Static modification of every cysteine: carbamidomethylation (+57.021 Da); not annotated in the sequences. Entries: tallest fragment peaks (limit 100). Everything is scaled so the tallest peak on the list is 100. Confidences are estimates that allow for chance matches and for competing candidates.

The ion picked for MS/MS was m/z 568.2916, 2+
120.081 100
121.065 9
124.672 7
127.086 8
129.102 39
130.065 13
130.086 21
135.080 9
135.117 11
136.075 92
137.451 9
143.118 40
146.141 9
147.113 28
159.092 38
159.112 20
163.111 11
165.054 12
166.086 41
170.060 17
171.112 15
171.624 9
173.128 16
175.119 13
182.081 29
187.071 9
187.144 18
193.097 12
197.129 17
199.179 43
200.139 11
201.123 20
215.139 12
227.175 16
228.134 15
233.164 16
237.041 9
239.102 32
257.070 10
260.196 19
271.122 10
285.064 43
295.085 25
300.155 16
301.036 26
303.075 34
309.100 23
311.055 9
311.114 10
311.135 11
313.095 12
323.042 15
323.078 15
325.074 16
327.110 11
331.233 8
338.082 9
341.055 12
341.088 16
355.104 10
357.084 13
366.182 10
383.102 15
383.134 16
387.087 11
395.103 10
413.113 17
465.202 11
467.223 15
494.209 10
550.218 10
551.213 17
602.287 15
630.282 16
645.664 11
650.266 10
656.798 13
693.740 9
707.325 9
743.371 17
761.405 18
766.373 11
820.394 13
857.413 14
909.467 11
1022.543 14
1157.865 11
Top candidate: LTHDYINLF
Estimated confidence: probable
Modified residues: none
Theoretical neutral mass: 1134.5710 Da
Intensity explained: 24%
Cleavages seen: 6 of 8
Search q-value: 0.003
Protein match: Mitogen-activated protein kinase kinase kinase 20 (MAP3K20, Q9NYL2)
Taxon: Homo sapiens
Precursor neutral mass: 1134.569 Da
Residues whose order the peaks leave open: L1-T2, H3-D4
Labelled peaks: 120.081 imm F | 136.075 imm Y | 166.086 y1+ | 187.144 a2+ | 197.129 b2-H2O+ | 215.139 b2+ | 467.223 b4+ | 602.287 a5+ | 630.282 b5+ | 743.371 b6+ | 766.373 y6-H2O+ | 857.413 b7+

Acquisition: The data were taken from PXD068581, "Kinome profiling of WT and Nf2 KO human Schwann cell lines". Origin (species): Homo sapiens. Digestion of the proteins employed trypsin. Instrument: Q Exactive HF, HCD.